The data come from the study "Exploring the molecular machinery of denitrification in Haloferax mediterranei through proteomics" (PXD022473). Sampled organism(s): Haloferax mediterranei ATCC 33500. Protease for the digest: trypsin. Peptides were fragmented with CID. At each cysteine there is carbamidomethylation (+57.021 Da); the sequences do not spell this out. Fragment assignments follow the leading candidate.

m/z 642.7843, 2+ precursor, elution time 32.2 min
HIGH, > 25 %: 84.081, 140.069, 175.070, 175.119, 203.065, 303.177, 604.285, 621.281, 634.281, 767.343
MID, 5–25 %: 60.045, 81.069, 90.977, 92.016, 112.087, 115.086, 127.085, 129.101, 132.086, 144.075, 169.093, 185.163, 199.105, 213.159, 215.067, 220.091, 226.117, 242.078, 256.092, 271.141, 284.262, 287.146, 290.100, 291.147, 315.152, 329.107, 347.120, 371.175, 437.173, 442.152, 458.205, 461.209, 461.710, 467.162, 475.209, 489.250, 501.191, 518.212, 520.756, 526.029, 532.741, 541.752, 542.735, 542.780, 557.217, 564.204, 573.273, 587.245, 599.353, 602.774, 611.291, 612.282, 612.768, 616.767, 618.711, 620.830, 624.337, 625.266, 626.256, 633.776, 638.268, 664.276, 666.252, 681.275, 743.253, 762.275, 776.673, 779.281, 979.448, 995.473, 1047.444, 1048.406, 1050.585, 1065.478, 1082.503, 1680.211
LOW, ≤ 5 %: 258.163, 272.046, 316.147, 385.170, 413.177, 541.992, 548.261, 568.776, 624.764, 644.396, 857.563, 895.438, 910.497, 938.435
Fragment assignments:
y1 +R 175.119
y2 +Q 303.177
y3 +W 489.250
y4 +D 604.285
y5 +Y 767.343
y6 +K[+43.0058] 938.435
y7 +G 995.473
y8 +S 1082.503
y8^2+ 541.752
b2 +SD 203.065
b3 +S 290.100
b4 +G 347.120
b5 +K[+43.0058] 518.212
b6 +Y 681.275
y6-17^2+ 461.209
y8-17 1065.478
y8-18^2+ 532.741
b4-18 329.107
b5-17 501.191
b7-17 779.281
a1 60.045
a2 175.070
p-18^2+ 633.776
p-17^2+ 634.281
Imm-R-17 112.087
Sequence: SDSGK[+43.0058]YDWQR
Certainty: strong
Competing matches: n/a
Formula: C54H77N17O20 | Calculated monoisotopic mass: 1283.5531 Da | Mass error: +0.8 ppm | Intensity explained: 42% | Cleavages seen: 8 of 9 | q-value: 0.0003 | From protein: Cytochrome B (petA, I3R7V4) | Position in protein: 140-149 | Neutral mass: 1283.554 Da | Order taken from the database: S1-D2